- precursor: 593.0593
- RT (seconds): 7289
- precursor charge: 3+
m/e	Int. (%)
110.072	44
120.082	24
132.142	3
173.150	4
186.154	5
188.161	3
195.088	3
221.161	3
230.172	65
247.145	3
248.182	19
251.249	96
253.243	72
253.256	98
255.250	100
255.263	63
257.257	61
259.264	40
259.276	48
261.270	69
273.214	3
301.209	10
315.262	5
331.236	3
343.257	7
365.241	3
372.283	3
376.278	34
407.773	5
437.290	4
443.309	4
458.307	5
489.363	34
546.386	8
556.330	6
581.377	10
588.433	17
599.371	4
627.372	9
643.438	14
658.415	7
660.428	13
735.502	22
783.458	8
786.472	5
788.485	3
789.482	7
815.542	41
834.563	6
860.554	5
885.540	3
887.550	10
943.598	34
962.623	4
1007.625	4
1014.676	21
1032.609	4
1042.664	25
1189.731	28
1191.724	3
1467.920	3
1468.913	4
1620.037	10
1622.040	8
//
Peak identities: Imm-F (120.082), cleaved tag (230.172), a1 (315.262), b1 (343.257), y1 (376.278), y2 (489.363), y3 (588.433), y4 (735.502), b3 (815.542), y5 (834.563), b4 (943.598), y6 (962.623), a5 (1014.676), b5 (1042.664), b6 (1189.731)
First choice: [+229.1629]-LK[+229.1629]DQVFVIK[+229.1629]
Confidence: 0.99
Elemental formula: C76[13C]12H148N15[15N]3O19; Calculated mass: 1776.1482 Da; Cleavages seen: 7 of 8; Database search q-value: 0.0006; Neutral mass: 1776.156 Da; Stretches of unproven order: K2-D3

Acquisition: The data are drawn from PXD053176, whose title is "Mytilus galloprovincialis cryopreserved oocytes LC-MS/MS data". Sample origin: Mytilus galloprovincialis. The sample: material: oocytes; multiplexed conditions: seawater control, DMSO 1.5 M, ethylene glycol 1.5 M, each cryoprotectant with flash freezing or monitored slow freezing; fraction: 8. Digested with trypsin. The experiment used LTQ Orbitrap Elite as its mass spectrometer.